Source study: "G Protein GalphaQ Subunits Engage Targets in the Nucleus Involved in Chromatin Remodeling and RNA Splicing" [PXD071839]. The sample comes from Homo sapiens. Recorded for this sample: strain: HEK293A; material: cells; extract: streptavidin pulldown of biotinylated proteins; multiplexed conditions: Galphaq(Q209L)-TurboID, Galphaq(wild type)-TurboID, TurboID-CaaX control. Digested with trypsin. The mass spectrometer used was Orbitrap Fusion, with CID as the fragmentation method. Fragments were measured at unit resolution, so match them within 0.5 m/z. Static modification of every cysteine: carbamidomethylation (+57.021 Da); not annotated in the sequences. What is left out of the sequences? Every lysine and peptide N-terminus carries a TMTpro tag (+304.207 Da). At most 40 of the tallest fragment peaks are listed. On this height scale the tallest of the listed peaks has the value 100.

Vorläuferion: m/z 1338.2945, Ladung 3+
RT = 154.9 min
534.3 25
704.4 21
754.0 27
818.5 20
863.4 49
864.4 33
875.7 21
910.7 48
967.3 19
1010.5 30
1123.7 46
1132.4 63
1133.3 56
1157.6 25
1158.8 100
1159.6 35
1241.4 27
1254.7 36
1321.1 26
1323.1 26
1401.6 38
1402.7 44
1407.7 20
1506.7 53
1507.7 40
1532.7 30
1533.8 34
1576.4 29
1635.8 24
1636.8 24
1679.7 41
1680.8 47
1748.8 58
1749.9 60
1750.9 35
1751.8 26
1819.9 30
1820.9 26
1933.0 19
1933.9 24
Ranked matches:
1. QLTQDDDTDAVEIAIDNTAFMDEFFSEIEETR [0.90]
Mods: only the fixed ones; Elemental formula: C166[13C]7H263N39[15N]2O66S; Bond coverage: 14 of 31; From protein: Syntaxin-3 (STX3, Q13277); Taxon: Homo sapiens
Explained peaks: 534.3 (y4) | 704.4 (b10²⁺) | 754.0 (b11²⁺) | 818.5 (b12²⁺) | 863.4 (y7) | 864.4 (y7 iso1) | 910.7 (b14²⁺) | 1010.5 (y8) | 1132.4 (b18²⁺) | 1157.6 (y9) | 1158.8 (b19-H2O²⁺) | 1241.4 (b20²⁺) | 1401.6 (y11) | 1407.7 (b10) | 1506.7 (b11) | 1507.7 (b11 iso1) | 1532.7 (y12) | 1533.8 (y12 iso1) | 1635.8 (b12) | 1636.8 (b12 iso1) | 1679.7 (y13) | 1680.8 (y13 iso1) | 1748.8 (b13) | 1749.9 (b13 iso1) | 1819.9 (b14) | 1820.9 (b14 iso1) | 1933.0 (b15) | 1933.9 (b15 iso1)